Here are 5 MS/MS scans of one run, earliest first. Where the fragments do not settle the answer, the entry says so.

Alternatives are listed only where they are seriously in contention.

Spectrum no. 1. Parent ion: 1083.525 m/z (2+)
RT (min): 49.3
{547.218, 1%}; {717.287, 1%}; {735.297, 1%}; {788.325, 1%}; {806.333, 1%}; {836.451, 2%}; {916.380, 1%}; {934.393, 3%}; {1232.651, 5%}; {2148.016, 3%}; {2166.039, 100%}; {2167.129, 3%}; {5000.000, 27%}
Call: ASC[Carbamidomethyl]IDSTAQPEAVFADEVKK (90%)
Neutral mass: 2165.035 Da
Fragment annotation: 836.451 y_7; 1232.651 y_11; 547.218 b_5; 735.297 b_7; 806.333 b_8; 934.393 b_9; 717.287 b_7-H2O; 788.325 b_8-H2O; 916.380 b_9-H2O; 2166.039 p

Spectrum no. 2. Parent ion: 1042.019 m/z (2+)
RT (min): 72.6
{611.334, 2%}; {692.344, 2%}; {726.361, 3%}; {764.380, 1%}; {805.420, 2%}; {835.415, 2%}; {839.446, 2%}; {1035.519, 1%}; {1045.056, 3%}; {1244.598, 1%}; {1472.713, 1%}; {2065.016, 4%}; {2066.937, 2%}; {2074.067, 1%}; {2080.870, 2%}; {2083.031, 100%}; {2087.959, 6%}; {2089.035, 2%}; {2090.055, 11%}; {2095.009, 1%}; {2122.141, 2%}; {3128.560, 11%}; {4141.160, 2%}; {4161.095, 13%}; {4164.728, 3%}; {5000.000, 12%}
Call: HVINFDLPTDIDEYVHR (60%)
Neutral mass: 2082.023 Da
Fragment annotation: 1244.598 y_10; 1472.713 y_12; 611.334 b_5; 726.361 b_6; 839.446 b_7; 2083.031 p

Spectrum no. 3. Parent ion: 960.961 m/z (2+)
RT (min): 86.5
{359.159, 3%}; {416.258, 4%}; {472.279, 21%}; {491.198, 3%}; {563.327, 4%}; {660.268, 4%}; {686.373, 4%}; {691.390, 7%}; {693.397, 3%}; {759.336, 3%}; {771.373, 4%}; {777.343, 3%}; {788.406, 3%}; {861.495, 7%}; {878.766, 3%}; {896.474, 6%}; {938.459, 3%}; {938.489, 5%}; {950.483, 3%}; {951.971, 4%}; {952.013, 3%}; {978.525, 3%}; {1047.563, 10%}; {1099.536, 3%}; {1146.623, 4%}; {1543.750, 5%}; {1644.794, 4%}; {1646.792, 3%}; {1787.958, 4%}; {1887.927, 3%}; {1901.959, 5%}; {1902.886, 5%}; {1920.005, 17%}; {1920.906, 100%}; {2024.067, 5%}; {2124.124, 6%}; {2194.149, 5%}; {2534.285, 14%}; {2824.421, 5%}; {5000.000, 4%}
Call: EFTMAEIEHFVDPIDK (90%)
Neutral mass: 1919.907 Da
Fragment annotation: 472.279 y_4; 686.373 y_6; 1099.536 y_9; 1543.750 y_13; 1644.794 y_14; 491.198 b_4-H2O; 1920.906 p

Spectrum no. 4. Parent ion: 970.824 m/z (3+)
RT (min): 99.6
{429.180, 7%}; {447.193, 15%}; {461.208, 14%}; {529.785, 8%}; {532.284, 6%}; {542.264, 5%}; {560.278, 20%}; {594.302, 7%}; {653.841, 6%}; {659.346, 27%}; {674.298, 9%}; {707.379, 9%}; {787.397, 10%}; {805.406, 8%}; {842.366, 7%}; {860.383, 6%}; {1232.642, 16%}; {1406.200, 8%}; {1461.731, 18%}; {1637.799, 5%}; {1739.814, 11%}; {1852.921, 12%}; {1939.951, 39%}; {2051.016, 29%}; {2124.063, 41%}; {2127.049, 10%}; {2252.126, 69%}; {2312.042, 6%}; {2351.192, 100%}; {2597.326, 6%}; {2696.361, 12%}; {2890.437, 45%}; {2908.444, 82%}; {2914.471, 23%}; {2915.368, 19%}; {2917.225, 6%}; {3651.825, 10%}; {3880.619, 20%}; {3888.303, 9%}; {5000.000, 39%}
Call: VDTMIVQAISLLDDLDKETNNYIMR (90%)
Neutral mass: 2909.450 Da
Fragment annotation: 1739.814 y_14; 1852.921 y_15; 1939.951 y_16; 2124.063 y_18; 2252.126 y_19; 2351.192 y_20; 1232.642 y_21 2+; 2696.361 y_23; 1406.200 y_24 2+; 447.193 b_4; 560.278 b_5; 659.346 b_6; 787.397 b_7; 429.180 b_4-H2O; 542.264 b_5-H2O; 532.284 a_5; 461.208 int(DTMI)

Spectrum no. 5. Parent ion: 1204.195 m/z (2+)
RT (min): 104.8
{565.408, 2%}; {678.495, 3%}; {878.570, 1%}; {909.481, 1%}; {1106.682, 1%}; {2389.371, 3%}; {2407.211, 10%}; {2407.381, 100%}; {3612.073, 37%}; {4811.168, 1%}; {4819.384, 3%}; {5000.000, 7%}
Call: KPLLIIAEDIDGEALTTLVLNR (30%); KPLLIIAEDIDGEALTTLVINR (30%)
I/L variants: identical fragment masses.
Neutral mass: 2406.375 Da
Fragment annotation (first sequence): 565.408 b_5; 678.495 b_6; 878.570 b_8; 1106.682 b_10; 2407.381 p

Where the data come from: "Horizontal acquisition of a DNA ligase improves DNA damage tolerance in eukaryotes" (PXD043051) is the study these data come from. This one is from Adineta vaga. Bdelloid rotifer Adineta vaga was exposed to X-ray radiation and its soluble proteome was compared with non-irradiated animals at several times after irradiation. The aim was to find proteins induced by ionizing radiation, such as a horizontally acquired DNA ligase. Cleavage enzyme: trypsin. Spectra were acquired on timsTOF Pro.